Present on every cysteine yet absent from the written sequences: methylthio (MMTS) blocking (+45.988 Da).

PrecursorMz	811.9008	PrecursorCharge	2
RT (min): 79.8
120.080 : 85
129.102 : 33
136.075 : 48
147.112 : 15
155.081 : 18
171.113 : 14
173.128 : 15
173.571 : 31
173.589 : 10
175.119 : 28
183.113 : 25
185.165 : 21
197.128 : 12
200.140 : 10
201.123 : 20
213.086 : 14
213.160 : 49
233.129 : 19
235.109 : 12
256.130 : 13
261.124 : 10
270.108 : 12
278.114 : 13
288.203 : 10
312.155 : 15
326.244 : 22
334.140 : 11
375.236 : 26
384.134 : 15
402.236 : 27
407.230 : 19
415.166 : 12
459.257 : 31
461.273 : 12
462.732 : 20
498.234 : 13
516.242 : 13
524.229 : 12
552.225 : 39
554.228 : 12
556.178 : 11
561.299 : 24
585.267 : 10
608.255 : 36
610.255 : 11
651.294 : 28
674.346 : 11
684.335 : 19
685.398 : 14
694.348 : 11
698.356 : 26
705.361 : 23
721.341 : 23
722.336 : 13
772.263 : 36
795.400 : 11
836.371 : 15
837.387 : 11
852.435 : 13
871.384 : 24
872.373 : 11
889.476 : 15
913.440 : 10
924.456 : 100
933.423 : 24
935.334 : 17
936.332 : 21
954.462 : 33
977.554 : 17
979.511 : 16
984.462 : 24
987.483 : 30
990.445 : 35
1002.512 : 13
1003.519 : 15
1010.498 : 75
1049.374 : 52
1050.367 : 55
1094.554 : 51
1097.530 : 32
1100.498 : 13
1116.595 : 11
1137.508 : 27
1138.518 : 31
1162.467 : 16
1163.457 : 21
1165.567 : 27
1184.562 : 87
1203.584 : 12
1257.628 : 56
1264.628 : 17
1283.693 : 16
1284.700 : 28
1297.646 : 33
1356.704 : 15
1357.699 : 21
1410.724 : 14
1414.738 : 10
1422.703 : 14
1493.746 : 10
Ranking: {"EHVYGIPEHADSLR": 0.99}
Mods: none | Matched intensity: 19% | Bond coverage: 10 of 13 | Taxon: Mus musculus | Observed mass: 1621.787 Da | Order not shown by the fragments: G5-I6, P7-E8, A10-D11
Matched peaks: 175.119 [y1]; 288.203 [y2]; 375.236 [y3]; 561.299 [y5]; 698.356 [y6]; 924.456 [y8]; 462.732 [y8++]; 1094.554 [y10]; 1257.628 [y11]; 1356.704 [y12]; 1493.746 [y13]; 136.075 [imm Y]; 1357.699 [y12 13C]
Further peaks fit a co-eluting peptide: DMHGDSEYNIMFGPDICGPGTK, 3+, precursor 810.67. Ions: 147.112 [y1]; 384.134 [b3]; 402.236 [y4]; 459.257 [y5]; 608.255 [y6]; 721.341 [y7]; 772.263 [b7]; 836.371 [y8]; 933.423 [y9]; 990.445 [y10]; 1137.508 [y11]

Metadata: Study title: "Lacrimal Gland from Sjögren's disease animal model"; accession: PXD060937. The biological material was derived from Mus musculus. Lacrimal glands lysed in 8 M urea buffer, sonicated; 200 µg protein digested with trypsin/Lys-C on S-Trap; nanoLC (C18, 120 min gradient) on Orbitrap Fusion, DDA top-20 HCD, label-free quantitation. Conditions of this sample: material: lacrimal gland; strain: NOR/LtJ (NOD-derived); health: Sjögren's disease model (dry eye); time: 38 weeks of age; extract: urea lysate, S-Trap tryptic digest. The digestion used trypsin. Peptides were fragmented with HCD and the spectra were recorded on Orbitrap Fusion ETD.